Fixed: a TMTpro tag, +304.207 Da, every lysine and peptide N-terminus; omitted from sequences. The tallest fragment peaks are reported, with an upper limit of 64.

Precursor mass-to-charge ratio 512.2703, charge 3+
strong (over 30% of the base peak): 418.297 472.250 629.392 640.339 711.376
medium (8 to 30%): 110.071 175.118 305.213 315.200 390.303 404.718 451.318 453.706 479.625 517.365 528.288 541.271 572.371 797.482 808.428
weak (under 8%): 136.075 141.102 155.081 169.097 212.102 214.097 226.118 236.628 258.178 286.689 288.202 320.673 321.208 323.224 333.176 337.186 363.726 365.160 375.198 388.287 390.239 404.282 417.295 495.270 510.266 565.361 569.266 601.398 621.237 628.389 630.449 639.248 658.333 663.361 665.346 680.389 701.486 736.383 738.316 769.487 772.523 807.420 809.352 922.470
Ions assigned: y1 +R 175.118, y3 +AE 375.198, y4 +P 472.250, y4^2 236.628, y5 +S[+79.9663] 639.248, y6 +V 738.316, y7 +A 809.352, y8^2 +P 453.706, b1 +L 418.297, b3 +PG 572.371, b4 +G 629.392, b6 +PA 797.482, y5-98 541.271, y5-18 621.237, y6-98 640.339, y6-98^2 320.673, y7-98 711.376, y8-98 808.428, y8-98^2 404.718, y10-98 922.470, y11-98^2 510.266, a1 390.303, a4 601.398, a6 769.487, internal-PA-28 141.102, internal-PG 155.081, internal-PA 169.097, internal-PGG 212.102, internal-GPA 226.118, cleaved tag 305.213
Possible identities:
  LPGGPAVS[+79.9663]PAER, high, 99%
Modifications: phosphorylation on S8 | Elemental formula: C58[13C]7H109N16[15N]2O22P | Theoretical neutral mass: 1533.7877 Da | Explained intensity: 71% | Cleavages seen: 9 of 11 | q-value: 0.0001 | Observed mass: 1533.789 Da | Residues the ladder does not order: P2-G3, A10-E11

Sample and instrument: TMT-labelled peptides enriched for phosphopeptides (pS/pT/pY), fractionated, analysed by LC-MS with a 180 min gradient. Experimental condition: fraction: 1. Peptides were generated by digestion with trypsin. The technique used to fragment the peptides was HCD.